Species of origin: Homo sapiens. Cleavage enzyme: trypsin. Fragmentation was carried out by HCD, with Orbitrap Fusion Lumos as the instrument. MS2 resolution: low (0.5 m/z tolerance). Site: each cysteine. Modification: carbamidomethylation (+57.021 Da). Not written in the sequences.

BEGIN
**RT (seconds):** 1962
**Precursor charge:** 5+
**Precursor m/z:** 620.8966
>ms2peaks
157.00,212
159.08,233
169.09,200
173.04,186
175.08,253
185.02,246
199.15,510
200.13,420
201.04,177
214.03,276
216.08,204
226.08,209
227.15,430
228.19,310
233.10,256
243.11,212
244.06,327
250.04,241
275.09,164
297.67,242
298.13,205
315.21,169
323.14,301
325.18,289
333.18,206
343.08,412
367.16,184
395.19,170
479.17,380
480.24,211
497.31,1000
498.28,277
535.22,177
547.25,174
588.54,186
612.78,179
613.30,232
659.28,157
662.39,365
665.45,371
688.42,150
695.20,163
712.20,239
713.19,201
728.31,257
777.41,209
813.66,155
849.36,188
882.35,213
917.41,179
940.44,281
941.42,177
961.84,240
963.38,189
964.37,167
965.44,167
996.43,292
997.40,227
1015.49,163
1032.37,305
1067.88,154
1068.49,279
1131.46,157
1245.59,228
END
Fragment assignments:
547.25	y4
662.39	y5
777.41	y6
940.44	y7
1068.49	y8
917.41	y15++
996.43	y17++
1032.37	y18++
712.20	y19+++
1131.46	y21++
244.06	b2
343.08	b3
497.31	b5
665.45	b7
226.08	b2-H2O
325.18	b3-H2O
479.17	b5-H2O
216.08	a2
315.21	a3
813.66	y13++ or b25+++
159.08	imm. W
498.28	b5 M+1
941.42	y7 M+1
Putative peptide: QDVPGPASSGAAAASAHAADWNKYDDRLMK (prob. 99%)
Molecular formula: C132H202N40O45S | Theoretical neutral mass: 3099.4468 Da | Precursor mass error: -0.1 ppm | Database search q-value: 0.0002 | Source protein: Uveal autoantigen with coiled-coil domains and ankyrin repeats (UACA, Q9BZF9) | Residues: 11-40 | Taxon: Homo sapiens | Residues the ladder does not order: Q1-D2, P4-G5, P6-A7, G10-A11, A14-S15, A16-N22, R27-K30